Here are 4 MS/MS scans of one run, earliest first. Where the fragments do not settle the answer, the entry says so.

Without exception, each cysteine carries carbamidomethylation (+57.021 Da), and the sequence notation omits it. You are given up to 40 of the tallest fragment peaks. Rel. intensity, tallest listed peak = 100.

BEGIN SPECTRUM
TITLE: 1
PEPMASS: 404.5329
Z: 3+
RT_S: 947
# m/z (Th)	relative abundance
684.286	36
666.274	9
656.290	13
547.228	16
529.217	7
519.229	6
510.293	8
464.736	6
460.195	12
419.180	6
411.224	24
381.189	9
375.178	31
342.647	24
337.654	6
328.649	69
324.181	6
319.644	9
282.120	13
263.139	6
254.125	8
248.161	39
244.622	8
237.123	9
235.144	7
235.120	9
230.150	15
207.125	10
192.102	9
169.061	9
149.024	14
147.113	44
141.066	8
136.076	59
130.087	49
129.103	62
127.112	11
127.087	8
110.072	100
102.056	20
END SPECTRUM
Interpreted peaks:
- y1, 147.113
- y2, 248.161
- y3, 411.224
- y4, 510.293
- y5^2, 324.181
- y8^2, 464.736
- y1-H2O, 129.103
- y1-NH3, 130.087
- y2-H2O, 230.150
- b2-H2O, 169.061
- b5-H2O, 460.195
- b6-H2O, 547.228
- b7-H2O, 684.286
- b7-H2O^2, 342.647
- a1, 102.056
- internal-PH-CO, 207.125
- internal-PH, 235.120
- internal-VY-CO, 235.144
- internal-VY, 263.139
- internal-HGS, 282.120
- internal-GSHV, 381.189
- internal-HGSH, 419.180
- Imm-H, 110.072
- Imm-Y, 136.076
Proposed sequence: EGPHGSHVYTK
Conf.: 99%

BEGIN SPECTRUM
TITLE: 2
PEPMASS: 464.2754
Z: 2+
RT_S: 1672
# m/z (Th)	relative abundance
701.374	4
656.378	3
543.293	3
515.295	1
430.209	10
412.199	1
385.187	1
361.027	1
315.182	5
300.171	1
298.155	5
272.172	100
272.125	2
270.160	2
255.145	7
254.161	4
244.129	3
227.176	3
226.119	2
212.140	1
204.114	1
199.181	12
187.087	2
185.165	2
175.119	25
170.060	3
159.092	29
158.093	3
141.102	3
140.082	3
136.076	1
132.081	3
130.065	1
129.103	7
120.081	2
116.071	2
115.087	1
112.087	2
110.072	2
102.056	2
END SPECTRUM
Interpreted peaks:
- y1, 175.119
- y2, 272.172
- y4, 515.295
- y5, 701.374
- b2, 227.176
- b5, 656.378
- y1-NH3, 158.093
- y2-H2O, 254.161
- y2-NH3, 255.145
- a2, 199.181
- internal-KD, 244.129
- internal-LW, 300.171
- internal-WK, 315.182
- internal-WKD, 430.209
- internal-LWKD, 543.293
- Imm-R-NH3, 112.087
- Imm-W, 159.092
Proposed sequence: LLWKDPR
Conf.: 95%

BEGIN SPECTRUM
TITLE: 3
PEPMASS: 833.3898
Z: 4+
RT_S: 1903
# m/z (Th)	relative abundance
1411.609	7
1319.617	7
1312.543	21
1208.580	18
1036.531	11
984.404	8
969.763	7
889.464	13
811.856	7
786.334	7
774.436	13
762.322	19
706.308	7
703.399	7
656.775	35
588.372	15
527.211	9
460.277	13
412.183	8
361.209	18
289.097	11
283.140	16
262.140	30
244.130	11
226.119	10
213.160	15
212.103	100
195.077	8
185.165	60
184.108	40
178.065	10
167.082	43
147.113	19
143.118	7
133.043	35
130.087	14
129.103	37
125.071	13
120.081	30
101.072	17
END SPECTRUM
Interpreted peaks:
- y1, 147.113
- y2, 262.140
- y3, 361.209
- y4, 460.277
- y5, 588.372
- y6, 703.399
- y7, 774.436
- y8, 889.464
- y9, 1036.531
- y11, 1208.580
- y27^3, 969.763
- b2, 213.160
- y1-H2O, 129.103
- y1-NH3, 130.087
- y2-H2O, 244.130
- y12-NH3, 1319.617
- a2, 185.165
- internal-PGQ, 283.140
- internal-PGQE, 412.183
- internal-PGQED, 527.211
- Imm-Q, 101.072
- Imm-F, 120.081
- Imm-C(cam), 133.043
Proposed sequence: LVPNPGQEDADRDGVGDVCQGDFDADKVVDK
Conf.: 90%

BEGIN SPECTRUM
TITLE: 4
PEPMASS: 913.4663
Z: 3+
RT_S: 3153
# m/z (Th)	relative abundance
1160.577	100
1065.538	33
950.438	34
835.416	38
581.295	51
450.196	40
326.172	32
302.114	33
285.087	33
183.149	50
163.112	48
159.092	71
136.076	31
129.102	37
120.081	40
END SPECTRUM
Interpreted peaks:
- y9, 835.416
- y10, 950.438
- y12, 1160.577
- b8, 1065.538
- y1-H2O, 129.102
- internal-WD, 302.114
- internal-PLD, 326.172
- Imm-F, 120.081
- Imm-Y, 136.076
- Imm-W, 159.092
Proposed sequence: KYFPETWIWDLVPLDSSGGSELAK
Conf.: 60%
Also possible: anything else - 40%

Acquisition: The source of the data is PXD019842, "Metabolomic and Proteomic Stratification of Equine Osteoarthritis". The sample analysed here came from Equus caballus. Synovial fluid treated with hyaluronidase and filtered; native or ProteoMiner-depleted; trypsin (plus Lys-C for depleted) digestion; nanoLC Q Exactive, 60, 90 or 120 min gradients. The sample: material: synovial fluid; extract: native (no depletion). For digestion, trypsin was used. MS/MS acquired on Q Exactive.